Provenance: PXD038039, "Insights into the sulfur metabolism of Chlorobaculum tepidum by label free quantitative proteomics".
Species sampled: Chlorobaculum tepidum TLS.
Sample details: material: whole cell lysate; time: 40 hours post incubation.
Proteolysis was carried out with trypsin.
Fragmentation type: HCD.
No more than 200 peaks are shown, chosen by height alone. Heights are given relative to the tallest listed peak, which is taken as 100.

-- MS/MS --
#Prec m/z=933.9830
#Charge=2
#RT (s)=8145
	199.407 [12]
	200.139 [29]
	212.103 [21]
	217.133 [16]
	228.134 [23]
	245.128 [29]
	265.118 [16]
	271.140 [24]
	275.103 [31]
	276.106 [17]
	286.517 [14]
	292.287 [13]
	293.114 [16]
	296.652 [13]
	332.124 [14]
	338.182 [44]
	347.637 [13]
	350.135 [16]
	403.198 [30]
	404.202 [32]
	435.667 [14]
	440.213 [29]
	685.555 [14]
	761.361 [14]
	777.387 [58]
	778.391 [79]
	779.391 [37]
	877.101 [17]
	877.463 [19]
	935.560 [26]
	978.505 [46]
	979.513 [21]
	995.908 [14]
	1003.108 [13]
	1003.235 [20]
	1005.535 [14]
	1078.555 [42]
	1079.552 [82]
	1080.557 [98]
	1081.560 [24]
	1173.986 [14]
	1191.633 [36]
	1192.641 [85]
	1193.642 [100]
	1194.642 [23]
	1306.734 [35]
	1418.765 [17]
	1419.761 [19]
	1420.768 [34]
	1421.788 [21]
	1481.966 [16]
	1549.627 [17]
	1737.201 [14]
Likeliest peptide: EYGVNIITTVPNVEYR - probable
Molecular formula: C84H131N21O27 | Theoretical neutral mass: 1865.9523 Da | Precursor mass error: -0.5 ppm | Explained intensity: 24% | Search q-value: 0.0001 | Protein: Elongation factor 4 (lepA, Q8KCH0) | Observed mass: 1865.951 Da | Order not shown by the fragments: E1-Y2, N5-I6, T8-V10, P11-E14, Y15-R16
Labelled peaks:
  265.118 a2
  271.140 int GVN
  275.103 b2-H2O
  293.114 b2
  332.124 b3-H2O
  338.182 y2
  350.135 b3
  440.213 int PNVE
  777.387 y6
  1078.555 y9
  1191.633 y10
  1418.765 y12
  1419.761 y12 13C